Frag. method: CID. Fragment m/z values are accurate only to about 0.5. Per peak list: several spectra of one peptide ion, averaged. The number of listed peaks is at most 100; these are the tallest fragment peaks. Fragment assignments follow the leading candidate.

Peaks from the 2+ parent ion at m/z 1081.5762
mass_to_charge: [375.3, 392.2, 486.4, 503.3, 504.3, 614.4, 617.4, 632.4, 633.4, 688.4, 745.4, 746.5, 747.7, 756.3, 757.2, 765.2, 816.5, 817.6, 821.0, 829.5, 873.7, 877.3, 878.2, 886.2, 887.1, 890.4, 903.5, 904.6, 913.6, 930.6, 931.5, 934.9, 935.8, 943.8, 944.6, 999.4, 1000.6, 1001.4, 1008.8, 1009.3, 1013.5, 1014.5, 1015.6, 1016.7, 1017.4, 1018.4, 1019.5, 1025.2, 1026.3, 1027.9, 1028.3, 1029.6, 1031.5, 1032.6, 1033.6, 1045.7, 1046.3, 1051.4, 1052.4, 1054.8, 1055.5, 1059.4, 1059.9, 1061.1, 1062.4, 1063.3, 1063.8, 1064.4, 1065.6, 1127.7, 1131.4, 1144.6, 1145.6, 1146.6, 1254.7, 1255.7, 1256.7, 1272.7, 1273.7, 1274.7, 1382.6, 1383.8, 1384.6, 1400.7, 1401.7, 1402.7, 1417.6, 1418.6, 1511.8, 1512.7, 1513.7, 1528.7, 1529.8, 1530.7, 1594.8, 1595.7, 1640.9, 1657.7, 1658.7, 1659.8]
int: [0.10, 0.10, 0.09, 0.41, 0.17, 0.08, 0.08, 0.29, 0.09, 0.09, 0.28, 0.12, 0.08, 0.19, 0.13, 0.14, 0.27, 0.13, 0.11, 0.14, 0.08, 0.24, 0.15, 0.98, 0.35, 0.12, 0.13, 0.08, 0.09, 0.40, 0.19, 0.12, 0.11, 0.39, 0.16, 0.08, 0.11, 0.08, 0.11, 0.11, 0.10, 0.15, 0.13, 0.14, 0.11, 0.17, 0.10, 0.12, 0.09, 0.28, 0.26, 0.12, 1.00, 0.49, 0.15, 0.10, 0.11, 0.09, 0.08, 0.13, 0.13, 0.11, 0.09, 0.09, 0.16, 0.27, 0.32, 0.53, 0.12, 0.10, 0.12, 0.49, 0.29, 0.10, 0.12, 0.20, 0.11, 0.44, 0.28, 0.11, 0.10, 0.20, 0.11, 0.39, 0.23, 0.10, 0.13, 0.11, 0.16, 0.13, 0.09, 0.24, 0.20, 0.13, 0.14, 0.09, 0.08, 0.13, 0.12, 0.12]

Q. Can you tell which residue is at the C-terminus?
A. Lysine (K).

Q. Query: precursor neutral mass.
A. That works out to 2161.138 Da: (m/z − 1.00728) × 2.

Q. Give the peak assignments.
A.
- 503.3: y_4
- 632.4: y_5 +E
- 745.4: y_6 +L
- 816.5: y_7 +A
- 930.6: y_8 +N
- 1031.5: y_9 +T
- 1144.6: y_10 +I
- 1272.7: y_11 +Q
- 1400.7: y_12 +Q
- 1528.7: y_13 +Q
- 1657.7: y_14 +E
- 829.5: y_14++
- 886.2: y_15++ +I
- 943.8: y_16++ +D
- 1025.2: y_17++ +Y
- 392.2: b_3 +LYD
- 890.4: b_7
- 1018.4: b_8 +Q
- 1417.6: b_12
- 1013.5: y_9-H2O
- 1014.5: y_9-NH3
- 1254.7: y_11-H2O
- 1255.7: y_11-NH3
- 1511.8: y_13-NH3
- 504.3: y_4 iso1
- 633.4: y_5 iso1
- 746.5: y_6 iso1
- 817.6: y_7 iso1
- 931.5: y_8 iso1
- 1019.5: b_8 iso1
- 1032.6: y_9 iso1
- 1145.6: y_10 iso1
- 1256.7: y_11-NH3 iso1
- 1273.7: y_11 iso1
- 1401.7: y_12 iso1
- 1418.6: b_12 iso1
- 1529.8: y_13 iso1
- 1658.7: y_14 iso1

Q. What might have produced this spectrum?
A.
1. LYDIEQQQITNALESIRK [confident, 99%]

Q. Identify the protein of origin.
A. Lambda-crystallin homolog (Cryl1, Q811X6), residues 34 to 51.